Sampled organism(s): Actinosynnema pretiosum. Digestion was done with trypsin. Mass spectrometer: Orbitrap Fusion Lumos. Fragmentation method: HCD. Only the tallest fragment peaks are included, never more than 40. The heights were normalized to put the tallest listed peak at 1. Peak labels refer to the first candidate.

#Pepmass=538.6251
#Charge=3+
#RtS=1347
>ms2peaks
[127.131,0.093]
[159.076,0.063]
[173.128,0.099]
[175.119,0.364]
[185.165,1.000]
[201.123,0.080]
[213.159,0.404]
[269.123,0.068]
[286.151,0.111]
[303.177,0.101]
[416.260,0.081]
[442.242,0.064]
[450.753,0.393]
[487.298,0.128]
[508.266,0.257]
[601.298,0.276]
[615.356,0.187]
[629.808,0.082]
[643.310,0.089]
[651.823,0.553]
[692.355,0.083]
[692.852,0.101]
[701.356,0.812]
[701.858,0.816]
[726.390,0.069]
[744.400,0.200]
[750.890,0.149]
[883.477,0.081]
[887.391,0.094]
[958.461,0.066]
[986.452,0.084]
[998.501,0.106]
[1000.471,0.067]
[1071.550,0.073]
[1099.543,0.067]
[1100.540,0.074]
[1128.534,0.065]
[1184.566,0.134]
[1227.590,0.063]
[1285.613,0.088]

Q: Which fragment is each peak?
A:
- 175.119: y1
- 303.177: y2
- 416.260: y3
- 487.298: y4
- 615.356: y5
- 744.400: y6
- 450.753: y7²⁺
- 508.266: y8²⁺
- 601.298: y10²⁺
- 651.823: y11²⁺
- 701.356: y12²⁺
- 750.890: y13²⁺
- 213.159: b2
- 286.151: y2-NH3
- 726.390: y6-H2O
- 883.477: y7-NH3
- 442.242: y7-NH3²⁺
- 998.501: y8-NH3
- 1184.566: y10-NH3
- 1285.613: y11-NH3
- 643.310: y11-NH3²⁺
- 692.355: y12-H2O²⁺
- 185.165: a2
- 159.076: int(TG)
- 173.128: int(VT-CO)
- 201.123: int(VT)
- 692.852: y12-H2O²⁺+i
- 701.858: y12²⁺+i

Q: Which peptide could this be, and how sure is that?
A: {"LVVTGEDREQALQR": 0.99}

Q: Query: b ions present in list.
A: b2.

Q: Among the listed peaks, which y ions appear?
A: y1, y2, y3, y4, y5, y6, y7, y8, y10, y11, y12 and y13.

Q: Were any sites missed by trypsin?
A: 1, located after R8.